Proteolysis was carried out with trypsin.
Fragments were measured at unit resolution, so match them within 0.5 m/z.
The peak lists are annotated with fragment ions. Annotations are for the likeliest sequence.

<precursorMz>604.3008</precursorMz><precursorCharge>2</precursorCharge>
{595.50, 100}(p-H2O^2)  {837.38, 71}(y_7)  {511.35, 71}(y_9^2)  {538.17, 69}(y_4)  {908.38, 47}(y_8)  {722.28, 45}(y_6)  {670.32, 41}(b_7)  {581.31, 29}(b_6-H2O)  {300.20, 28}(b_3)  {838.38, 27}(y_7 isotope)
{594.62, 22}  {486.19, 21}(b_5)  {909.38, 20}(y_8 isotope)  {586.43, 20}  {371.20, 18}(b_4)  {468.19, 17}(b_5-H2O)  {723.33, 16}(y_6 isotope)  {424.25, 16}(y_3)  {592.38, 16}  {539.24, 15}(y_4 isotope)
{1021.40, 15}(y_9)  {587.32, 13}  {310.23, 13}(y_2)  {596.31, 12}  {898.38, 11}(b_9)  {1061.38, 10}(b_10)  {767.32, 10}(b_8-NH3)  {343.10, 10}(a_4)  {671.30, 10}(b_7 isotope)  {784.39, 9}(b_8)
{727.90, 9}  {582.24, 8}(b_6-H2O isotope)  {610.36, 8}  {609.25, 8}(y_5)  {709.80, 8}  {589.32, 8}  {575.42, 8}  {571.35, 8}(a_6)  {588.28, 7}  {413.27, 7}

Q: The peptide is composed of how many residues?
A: 11 amino acid residues.

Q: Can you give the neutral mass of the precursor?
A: 1206.587 Da, obtained as 2 × (m/z − 1.00728).

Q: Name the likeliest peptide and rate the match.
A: GELADLANNYK
Certainty: high, 99%

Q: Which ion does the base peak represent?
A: It is p-H2O^2 at m/z 595.50: the whole peptide after loss of water.

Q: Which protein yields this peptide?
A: Aconitate hydratase, mitochondrial (CGI_10020381, K1QMY1), residues 314 to 324 (other genes whose proteins hold it: 2).

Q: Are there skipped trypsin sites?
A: Missed sites: 0.